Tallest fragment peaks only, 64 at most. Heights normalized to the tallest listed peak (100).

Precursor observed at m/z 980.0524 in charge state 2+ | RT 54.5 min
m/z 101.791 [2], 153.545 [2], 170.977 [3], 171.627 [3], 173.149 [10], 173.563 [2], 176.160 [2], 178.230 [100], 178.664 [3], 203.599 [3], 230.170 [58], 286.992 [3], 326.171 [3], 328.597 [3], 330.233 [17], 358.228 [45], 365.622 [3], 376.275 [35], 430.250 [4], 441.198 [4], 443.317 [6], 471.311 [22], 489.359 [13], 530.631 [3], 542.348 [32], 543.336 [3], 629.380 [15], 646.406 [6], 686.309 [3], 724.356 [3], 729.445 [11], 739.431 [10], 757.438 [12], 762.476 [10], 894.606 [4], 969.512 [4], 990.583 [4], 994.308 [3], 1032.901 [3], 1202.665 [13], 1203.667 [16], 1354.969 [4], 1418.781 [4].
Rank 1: (tmt)-QLASQPDLDC(cam)LLK(tmt) [0.99]
PTMs: a TMT 6/10/11-plex tag on the N-terminus, carbamidomethylation on C10 and a TMT 6/10/11-plex tag on K13
Calculated monoisotopic mass: 1958.0912 Da
Intensity explained: 65%
Bond coverage: 9 of 12
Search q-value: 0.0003
Order not fixed by the main ion series: P6-D7, L8-D9, C10-L11
Fragment matches:
376.28,y1
489.36,y2
762.48,y4
990.58,y6
1202.67,y8
358.23,b1
471.31,b2
542.35,b3
629.38,b4
757.44,b5
969.51,b7
739.43,b5-18
330.23,a1
443.32,a2
729.45,a5
326.17,internal PDL
441.20,internal PDLD
230.17,tag ion
1203.67,y8 iso1

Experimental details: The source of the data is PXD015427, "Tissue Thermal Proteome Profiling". The sample comes from Rattus norvegicus. Heated tissue or blood lysates processed with modified SP3, trypsin digestion, TMT10 labelling; shotgun LC-MS/MS on Q Exactive and Orbitrap Fusion Lumos. Cleaved with trypsin. Fragmentation was done with HCD.